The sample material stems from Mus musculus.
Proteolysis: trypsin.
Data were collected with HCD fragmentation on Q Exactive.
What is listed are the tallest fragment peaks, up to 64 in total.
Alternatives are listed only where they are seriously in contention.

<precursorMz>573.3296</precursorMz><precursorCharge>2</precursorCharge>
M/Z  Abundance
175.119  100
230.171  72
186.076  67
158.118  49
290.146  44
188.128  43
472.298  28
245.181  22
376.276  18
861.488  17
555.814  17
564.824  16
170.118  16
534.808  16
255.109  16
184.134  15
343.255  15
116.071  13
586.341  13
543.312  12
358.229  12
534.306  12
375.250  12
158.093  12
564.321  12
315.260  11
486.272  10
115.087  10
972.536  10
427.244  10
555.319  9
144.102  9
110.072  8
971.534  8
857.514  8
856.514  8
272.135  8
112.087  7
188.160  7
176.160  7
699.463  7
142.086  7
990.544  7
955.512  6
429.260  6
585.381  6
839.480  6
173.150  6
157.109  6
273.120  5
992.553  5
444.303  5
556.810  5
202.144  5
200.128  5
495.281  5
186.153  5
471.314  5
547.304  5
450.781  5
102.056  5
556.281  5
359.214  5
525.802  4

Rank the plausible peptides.
(+229.16)-LELRDDR
Est. probability: 0.95

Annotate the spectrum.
{"102.056": "immonium E", "112.087": "immonium R-NH3", "157.109": "y1-H2O", "158.093": "y1-NH3", "175.119": "y1", "230.171": "whole tag", "272.135": "y2-H2O", "273.120": "y2-NH3", "290.146": "y2", "315.260": "a1", "343.255": "b1", "444.303": "a2", "472.298": "b2", "486.272": "b6++", "564.321": "precursor-H2O++", "564.824": "precursor-H2O++ iso1", "585.381": "b3", "839.480": "b5-NH3", "856.514": "b5", "857.514": "b5 iso1", "971.534": "b6", "972.536": "b6 iso1"}

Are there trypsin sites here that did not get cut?
1, on the C-terminal side of R4.

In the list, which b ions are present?
b1, b2, b3, b5 and b6.

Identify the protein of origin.
Striated muscle-specific serine/threonine-protein kinase (Speg, Q62407), residues 149 to 155.

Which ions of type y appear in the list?
y1 and y2.